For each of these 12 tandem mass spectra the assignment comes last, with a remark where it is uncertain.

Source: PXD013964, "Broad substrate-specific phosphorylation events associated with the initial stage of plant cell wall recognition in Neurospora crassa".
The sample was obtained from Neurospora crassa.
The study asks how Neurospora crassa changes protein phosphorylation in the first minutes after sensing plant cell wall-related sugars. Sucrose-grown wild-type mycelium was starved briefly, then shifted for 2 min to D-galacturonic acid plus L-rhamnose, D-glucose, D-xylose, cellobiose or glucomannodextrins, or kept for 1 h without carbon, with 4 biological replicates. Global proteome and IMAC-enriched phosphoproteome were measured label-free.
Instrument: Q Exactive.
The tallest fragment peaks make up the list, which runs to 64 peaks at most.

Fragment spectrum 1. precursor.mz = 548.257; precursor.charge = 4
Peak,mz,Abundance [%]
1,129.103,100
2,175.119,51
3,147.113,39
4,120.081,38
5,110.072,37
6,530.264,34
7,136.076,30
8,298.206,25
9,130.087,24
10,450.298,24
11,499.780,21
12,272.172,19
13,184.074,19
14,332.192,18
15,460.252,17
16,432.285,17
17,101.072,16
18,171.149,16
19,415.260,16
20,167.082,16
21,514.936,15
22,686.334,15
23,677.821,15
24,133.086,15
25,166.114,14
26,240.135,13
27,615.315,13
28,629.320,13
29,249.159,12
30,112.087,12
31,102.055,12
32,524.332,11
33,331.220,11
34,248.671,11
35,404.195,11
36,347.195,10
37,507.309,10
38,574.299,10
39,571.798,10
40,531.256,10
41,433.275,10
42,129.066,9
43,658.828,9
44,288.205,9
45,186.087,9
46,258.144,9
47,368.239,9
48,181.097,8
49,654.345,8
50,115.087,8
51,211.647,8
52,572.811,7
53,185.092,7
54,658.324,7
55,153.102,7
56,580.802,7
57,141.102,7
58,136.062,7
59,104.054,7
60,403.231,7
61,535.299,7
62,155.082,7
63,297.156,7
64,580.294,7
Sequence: KRT(ph)VGVNDS(ph)RTELNGAGQK
Certainty: 70%
Could also be: KRT(ph)VGVNDSRT(ph)ELNGAGQK (confidence 30%)
Precursor neutral mass: 2188.999 Da
Peak assignments for the first candidate:
y1-H2O 129.103
y1 147.113
y1-NH3 130.087
y3 332.192
y5 460.252
imm(Q) 101.072
y13-H3PO4²⁺ 686.334
y12-H3PO4²⁺ 629.320
imm(R-NH3) 112.087
imm(E) 102.055
b5-H3PO4 524.332
y6 574.299
y11-H3PO4²⁺ 571.798
y2-NH3 258.144
b3-H3PO4 368.239
y4 403.231

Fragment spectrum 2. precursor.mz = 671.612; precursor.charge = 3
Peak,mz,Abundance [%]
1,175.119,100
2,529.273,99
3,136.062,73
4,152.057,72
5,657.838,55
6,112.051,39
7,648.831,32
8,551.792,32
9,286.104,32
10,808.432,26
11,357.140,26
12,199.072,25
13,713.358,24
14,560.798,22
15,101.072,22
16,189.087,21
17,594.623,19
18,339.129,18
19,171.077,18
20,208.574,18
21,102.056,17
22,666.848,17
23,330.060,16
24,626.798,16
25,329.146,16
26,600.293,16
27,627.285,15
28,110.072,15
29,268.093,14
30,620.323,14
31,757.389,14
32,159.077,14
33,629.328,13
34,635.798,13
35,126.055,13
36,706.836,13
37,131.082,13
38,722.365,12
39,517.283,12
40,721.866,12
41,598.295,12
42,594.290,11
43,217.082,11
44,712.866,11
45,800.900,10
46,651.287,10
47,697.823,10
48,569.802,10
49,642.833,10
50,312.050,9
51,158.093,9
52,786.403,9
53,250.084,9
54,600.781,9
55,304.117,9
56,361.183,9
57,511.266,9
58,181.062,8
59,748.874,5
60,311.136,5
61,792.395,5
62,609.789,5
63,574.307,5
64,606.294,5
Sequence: ESSAQGHS(ph)SRPIS(ph)PAADR
Certainty: 35%
Could also be: ESSAQGHSS(ph)RPIS(ph)PAADR (confidence 30%); ESS(ph)AQGHSSRPIS(ph)PAADR (confidence 25%)
Precursor neutral mass: 2011.814 Da
Peak assignments for the first candidate:
y1 175.119
y5 529.273
b3-H2O 286.104
y8-H3PO4 808.432
b4-H2O 357.140
b2-H2O 199.072
imm(Q) 101.072
a2 189.087
a1 102.056
imm(H) 110.072
y6-H3PO4 598.295
b2 217.082
y1-NH3 158.093
b3 304.117
y3 361.183
y5-H2O 511.266
y11-H3PO4²⁺ 609.789

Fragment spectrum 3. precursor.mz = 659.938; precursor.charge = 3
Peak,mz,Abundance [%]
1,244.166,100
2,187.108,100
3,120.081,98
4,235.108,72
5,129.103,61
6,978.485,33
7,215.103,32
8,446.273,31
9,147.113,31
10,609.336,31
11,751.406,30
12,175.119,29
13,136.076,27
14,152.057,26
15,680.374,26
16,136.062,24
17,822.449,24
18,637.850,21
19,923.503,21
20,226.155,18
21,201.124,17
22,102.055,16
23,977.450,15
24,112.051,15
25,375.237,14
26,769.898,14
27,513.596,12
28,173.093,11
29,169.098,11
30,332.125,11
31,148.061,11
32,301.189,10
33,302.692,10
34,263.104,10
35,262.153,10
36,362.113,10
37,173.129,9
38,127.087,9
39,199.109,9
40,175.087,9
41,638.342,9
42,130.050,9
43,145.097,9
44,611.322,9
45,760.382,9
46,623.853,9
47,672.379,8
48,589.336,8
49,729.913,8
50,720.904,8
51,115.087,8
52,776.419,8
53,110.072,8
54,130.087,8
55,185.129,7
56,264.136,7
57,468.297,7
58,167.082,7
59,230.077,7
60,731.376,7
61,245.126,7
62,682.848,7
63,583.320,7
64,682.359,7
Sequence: DFS(ph)SGS(ph)GEKTAAAYAISR
Certainty: 50%
Could also be: DFSS(ph)GS(ph)GEKTAAAYAISR (confidence 35%); DFS(ph)S(ph)GSGEKTAAAYAISR (confidence 15%)
Precursor neutral mass: 1976.792 Da
Peak assignments for the first candidate:
imm(F) 120.081
a2 235.108
y4 446.273
y5 609.336
y7 751.406
y1 175.119
imm(Y) 136.076
y6 680.374
y8 822.449
y9 923.503
imm(E) 102.055
y3 375.237
b3-H3PO4 332.125
internal KTA 301.189
b2 263.104
y2 262.153
y2-NH3 245.126
y14-H3PO4²⁺ 682.359

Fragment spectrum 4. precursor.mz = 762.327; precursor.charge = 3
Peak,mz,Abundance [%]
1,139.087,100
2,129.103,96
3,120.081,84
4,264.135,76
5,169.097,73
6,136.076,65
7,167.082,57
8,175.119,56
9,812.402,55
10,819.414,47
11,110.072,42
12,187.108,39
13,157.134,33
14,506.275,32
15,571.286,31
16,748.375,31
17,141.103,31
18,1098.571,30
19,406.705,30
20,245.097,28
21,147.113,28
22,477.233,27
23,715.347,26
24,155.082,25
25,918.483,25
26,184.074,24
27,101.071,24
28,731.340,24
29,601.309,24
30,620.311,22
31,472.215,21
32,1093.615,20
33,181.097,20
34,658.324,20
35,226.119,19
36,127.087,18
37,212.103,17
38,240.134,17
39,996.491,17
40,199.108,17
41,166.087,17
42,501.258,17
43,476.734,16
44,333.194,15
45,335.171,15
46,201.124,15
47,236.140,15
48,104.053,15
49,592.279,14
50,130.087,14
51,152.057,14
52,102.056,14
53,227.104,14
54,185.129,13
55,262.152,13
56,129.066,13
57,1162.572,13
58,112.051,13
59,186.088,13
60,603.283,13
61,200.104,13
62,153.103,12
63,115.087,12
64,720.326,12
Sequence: S(ph)PPAMQHYMPM(ox)VAQNPYAR
Certainty: 85%
Could also be: S(ph)PPAMQHYM(ox)PMVAQNPYAR (confidence 10%)
Chemical formula: C96H146N27O30PS3
Precursor neutral mass: 2283.959 Da
Peak assignments for the first candidate:
b3-H3PO4 264.135
imm(Y) 136.076
b2-H3PO4 167.082
y1 175.119
y7 819.414
imm(H) 110.072
y4 506.275
y6 748.375
y10-CH4SO 1098.571
y8 918.483
imm(Q) 101.071
b7-H3PO4 731.340
y5 620.311
b4-H3PO4 335.171
imm(M) 104.053
y10 1162.572
b13-H3PO4²⁺ 720.326

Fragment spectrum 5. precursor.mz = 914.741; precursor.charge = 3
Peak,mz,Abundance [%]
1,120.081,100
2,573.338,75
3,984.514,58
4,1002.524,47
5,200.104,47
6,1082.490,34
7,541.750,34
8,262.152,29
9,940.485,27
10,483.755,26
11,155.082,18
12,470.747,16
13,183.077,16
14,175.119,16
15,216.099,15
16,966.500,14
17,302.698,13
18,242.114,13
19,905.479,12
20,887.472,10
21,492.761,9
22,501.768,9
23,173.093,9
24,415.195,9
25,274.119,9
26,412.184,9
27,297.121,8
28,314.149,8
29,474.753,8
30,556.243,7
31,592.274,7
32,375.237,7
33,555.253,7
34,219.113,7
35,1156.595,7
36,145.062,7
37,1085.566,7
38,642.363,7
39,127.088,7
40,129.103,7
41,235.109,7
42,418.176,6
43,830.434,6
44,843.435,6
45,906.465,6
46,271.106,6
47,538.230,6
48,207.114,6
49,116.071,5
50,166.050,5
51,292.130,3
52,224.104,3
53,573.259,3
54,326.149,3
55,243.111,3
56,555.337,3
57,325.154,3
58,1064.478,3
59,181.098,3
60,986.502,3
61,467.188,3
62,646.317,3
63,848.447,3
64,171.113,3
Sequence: not identified
Precursor neutral mass: 2741.201 Da

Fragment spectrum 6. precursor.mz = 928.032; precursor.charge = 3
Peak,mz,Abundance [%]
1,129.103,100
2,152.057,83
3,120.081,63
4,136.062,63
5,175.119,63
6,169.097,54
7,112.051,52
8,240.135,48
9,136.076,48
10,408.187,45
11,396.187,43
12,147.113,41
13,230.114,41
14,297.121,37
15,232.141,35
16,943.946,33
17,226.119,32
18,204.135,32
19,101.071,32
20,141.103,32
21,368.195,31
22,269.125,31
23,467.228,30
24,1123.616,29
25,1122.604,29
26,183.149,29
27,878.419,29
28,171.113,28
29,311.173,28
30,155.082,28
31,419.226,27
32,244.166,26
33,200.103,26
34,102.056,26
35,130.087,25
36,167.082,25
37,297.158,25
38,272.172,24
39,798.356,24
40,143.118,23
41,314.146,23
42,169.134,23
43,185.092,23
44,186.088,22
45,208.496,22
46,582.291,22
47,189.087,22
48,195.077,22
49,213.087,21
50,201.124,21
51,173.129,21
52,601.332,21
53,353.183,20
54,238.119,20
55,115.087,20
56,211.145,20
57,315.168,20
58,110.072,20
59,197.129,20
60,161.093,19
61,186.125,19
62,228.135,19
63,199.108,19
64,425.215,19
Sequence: no confident match
Precursor neutral mass: 2781.074 Da

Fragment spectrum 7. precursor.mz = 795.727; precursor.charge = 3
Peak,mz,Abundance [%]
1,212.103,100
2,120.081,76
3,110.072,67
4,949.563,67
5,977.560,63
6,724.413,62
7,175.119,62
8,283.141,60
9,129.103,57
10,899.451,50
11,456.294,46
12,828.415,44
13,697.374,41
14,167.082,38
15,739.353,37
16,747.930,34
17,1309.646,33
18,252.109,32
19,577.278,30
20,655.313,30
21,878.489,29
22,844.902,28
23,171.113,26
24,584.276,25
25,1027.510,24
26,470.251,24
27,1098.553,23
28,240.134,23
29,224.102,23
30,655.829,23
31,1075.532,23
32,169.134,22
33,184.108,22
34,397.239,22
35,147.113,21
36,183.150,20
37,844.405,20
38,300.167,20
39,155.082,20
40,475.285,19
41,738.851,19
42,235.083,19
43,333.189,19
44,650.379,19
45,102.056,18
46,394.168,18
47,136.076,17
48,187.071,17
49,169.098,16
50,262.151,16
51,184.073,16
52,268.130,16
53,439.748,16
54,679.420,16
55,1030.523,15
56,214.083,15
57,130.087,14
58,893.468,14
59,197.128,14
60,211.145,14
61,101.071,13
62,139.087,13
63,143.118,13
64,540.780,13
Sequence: no confident match
Precursor neutral mass: 2384.159 Da

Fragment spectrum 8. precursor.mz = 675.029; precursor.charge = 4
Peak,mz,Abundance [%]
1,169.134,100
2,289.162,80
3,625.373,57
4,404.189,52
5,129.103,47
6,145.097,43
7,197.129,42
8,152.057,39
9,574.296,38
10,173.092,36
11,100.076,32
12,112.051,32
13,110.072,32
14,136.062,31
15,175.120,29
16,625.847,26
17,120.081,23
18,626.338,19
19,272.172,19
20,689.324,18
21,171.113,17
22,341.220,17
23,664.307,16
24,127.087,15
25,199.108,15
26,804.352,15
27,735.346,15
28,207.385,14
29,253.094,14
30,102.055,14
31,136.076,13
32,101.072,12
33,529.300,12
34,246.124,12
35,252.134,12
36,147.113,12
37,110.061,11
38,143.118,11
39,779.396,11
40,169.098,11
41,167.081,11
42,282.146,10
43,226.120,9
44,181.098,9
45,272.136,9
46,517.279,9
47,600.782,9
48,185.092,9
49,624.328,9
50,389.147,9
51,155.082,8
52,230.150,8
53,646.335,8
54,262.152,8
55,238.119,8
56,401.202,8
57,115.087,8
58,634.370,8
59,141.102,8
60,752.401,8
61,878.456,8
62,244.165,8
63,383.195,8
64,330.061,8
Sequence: unassigned
Precursor neutral mass: 2696.087 Da

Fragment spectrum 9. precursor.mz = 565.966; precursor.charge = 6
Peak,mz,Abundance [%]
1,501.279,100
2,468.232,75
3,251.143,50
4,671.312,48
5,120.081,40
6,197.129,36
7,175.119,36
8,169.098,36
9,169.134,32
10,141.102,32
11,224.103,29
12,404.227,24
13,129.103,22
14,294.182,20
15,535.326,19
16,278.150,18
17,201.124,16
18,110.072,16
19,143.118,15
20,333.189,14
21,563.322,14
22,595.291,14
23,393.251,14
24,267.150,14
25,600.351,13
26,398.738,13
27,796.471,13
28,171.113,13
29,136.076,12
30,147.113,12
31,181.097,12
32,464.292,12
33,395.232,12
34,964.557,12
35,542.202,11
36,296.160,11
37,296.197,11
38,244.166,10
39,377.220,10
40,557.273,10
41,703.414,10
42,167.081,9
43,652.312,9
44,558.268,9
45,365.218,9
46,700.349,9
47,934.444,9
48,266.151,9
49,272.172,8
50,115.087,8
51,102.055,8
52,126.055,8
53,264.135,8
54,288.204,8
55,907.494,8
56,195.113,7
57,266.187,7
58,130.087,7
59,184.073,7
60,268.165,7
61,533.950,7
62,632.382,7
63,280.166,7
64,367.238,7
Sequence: no peptide assigned
Precursor neutral mass: 3389.752 Da

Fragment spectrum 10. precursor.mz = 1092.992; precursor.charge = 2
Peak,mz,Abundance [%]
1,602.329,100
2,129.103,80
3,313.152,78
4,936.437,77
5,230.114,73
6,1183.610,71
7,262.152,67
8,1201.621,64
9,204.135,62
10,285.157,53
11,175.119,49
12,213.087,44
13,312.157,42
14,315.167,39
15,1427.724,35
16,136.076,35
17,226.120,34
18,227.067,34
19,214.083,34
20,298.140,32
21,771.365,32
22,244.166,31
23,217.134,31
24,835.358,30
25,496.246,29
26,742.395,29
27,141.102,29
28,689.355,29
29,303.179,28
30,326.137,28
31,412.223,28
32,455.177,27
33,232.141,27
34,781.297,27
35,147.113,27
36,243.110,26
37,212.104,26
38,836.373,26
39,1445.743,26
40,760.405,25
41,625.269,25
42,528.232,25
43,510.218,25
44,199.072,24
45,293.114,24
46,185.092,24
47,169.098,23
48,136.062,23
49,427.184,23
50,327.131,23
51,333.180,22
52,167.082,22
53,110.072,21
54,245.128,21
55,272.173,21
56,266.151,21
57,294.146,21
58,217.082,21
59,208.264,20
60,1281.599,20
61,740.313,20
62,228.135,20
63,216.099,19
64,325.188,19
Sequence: ETVDTNPFPSS(ph)AVASPTTAGR
Certainty: 60%
Could also be: ETVDTNPFPS(ph)SAVASPTTAGR (confidence 20%); ETVDTNPFPSSAVAS(ph)PTTAGR (confidence 5%)
Precursor neutral mass: 2183.969 Da
Peak assignments for the first candidate:
y6 602.329
internal TNP 313.152
internal TAG 230.114
y13-H3PO4 1183.610
y1 175.119
b2-H2O 213.087
b3-H2O 312.157
y15-H3PO4 1427.724
y8-H2O 742.395
y7 689.355
y3 303.179
y2 232.141
internal TAG-H2O 212.104
y8 760.405
b5-H2O 528.232
b4-H2O 427.184
y13 1281.599
b7-NH3 740.313

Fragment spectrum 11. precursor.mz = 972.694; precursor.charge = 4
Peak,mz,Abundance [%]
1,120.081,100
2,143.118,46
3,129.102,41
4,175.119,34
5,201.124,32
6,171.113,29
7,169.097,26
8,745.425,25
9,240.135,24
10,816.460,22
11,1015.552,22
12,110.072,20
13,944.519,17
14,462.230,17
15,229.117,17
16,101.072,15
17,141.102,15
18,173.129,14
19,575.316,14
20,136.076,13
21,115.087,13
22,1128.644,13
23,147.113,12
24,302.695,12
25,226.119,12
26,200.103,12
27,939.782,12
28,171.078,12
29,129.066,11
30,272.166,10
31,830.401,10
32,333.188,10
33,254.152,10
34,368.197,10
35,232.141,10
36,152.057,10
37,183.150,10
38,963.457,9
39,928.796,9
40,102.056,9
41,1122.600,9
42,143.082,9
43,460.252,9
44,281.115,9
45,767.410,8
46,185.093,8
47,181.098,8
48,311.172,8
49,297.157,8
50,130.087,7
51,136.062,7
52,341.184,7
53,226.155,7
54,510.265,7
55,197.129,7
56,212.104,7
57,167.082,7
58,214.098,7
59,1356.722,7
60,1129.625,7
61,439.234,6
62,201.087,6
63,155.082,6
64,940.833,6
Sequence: no reliable match
Precursor neutral mass: 3886.747 Da

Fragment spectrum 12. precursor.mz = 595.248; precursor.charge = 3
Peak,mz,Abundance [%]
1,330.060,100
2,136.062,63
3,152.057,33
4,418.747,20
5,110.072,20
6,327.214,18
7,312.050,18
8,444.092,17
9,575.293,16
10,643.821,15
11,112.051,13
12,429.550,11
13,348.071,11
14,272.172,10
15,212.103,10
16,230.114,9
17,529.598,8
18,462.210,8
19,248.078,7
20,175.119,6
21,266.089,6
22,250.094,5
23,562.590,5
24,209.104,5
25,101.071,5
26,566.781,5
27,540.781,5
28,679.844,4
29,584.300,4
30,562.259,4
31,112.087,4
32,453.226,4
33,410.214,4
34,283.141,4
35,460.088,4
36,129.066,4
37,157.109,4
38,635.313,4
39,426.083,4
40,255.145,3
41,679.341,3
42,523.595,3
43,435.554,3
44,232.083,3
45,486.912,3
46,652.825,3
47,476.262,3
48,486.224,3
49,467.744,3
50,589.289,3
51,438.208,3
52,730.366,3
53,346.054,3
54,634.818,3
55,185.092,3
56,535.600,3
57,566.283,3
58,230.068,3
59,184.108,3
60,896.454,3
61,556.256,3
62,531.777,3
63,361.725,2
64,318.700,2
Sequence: no reliable match
Precursor neutral mass: 1782.722 Da